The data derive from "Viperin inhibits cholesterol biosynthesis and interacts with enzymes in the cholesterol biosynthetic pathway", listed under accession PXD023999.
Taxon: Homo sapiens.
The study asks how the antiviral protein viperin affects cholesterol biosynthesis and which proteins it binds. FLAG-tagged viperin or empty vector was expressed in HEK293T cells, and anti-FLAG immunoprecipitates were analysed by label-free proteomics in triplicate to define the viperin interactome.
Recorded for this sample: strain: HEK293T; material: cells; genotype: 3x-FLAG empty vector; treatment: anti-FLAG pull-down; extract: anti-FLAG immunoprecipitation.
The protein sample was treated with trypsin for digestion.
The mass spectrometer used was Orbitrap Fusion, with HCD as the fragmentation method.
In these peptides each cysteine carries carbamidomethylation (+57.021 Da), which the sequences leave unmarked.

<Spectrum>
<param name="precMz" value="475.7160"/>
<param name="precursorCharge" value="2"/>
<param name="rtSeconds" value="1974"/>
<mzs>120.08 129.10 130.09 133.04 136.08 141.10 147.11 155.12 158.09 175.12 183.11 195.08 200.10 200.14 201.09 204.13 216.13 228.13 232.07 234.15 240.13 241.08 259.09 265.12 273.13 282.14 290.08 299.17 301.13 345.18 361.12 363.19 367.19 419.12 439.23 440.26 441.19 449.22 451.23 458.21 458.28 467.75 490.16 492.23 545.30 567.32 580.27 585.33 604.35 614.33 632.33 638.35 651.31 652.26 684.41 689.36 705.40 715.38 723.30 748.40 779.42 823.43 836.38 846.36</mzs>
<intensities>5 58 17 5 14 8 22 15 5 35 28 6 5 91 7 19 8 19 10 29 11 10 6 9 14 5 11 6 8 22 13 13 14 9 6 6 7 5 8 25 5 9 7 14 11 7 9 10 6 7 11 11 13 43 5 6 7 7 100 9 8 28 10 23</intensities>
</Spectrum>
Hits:
1. NLACEESK (almost certain, 99%)
Modifications: only the fixed ones
Mass error: -0.1 ppm
Share of listed intensity explained: 55%
Backbone bonds with an ion: 7 of 7
Protein match: Structural maintenance of chromosomes protein 2 (SMC2, O95347)
Location: 323-330
Taxon: Homo sapiens
Precursor neutral mass: 949.417 Da
What each peak is: 723.30 [y(6)], 200.14 [a(2)], 129.10 [y(1)-H2O], 652.26 [y(5)], 234.15 [y(2)], 345.18 [y(3)-H2O], 147.11 [y(1)], 228.13 [b(2)], 130.09 [y(1)-NH3], 492.23 [y(4)], 361.12 [int ACE], 363.19 [y(3)], 290.08 [int CE], 836.38 [y(7)], 232.07 [int AC], 241.08 [int EE-H2O], 419.12 [int CEE], 216.13 [y(2)-H2O], 490.16 [int ACEE], 441.19 [b(4)-H2O], 299.17 [b(3)], 259.09 [int EE], 133.04 [immonium C(cam)], 282.14 [b(3)-NH3]